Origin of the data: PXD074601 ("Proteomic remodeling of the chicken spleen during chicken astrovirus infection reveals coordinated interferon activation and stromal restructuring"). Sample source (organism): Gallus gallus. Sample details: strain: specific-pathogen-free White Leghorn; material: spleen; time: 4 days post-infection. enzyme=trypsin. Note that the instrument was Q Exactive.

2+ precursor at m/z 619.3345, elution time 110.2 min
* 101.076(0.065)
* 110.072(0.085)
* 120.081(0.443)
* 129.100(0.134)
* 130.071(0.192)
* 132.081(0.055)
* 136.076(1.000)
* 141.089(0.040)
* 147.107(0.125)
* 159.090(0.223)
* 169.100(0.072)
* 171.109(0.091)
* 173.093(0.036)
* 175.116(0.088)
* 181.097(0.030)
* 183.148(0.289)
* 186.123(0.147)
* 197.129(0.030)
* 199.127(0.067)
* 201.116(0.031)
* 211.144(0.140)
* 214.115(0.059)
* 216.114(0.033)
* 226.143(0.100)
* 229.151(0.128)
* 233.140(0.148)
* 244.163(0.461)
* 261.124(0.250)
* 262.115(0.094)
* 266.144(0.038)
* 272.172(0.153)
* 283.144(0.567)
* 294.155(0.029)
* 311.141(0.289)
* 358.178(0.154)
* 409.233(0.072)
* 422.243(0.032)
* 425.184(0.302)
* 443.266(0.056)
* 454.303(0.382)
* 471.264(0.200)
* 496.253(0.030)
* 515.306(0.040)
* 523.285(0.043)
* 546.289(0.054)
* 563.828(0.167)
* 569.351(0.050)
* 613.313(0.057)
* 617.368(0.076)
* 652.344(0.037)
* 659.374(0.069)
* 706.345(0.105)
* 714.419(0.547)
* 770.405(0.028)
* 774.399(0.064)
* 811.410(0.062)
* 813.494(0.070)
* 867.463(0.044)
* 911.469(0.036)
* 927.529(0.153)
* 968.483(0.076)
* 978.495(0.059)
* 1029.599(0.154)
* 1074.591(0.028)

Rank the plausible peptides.
YFNVPYPLPK (very high)

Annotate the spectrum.
244.16 (y2) | 454.30 (y4) | 617.37 (y5) | 714.42 (y6) | 813.49 (y7) | 927.53 (y8) | 1074.59 (y9) | 311.14 (b2) | 425.18 (b3) | 283.14 (a2) | 183.15 (internal-PL-CO) | 197.13 (internal-VP) | 211.14 (internal-PL) | 261.12 (internal-PY) | 358.18 (internal-PYP) | 471.26 (internal-PYPL) | 120.08 (immonium F) | 136.08 (immonium Y)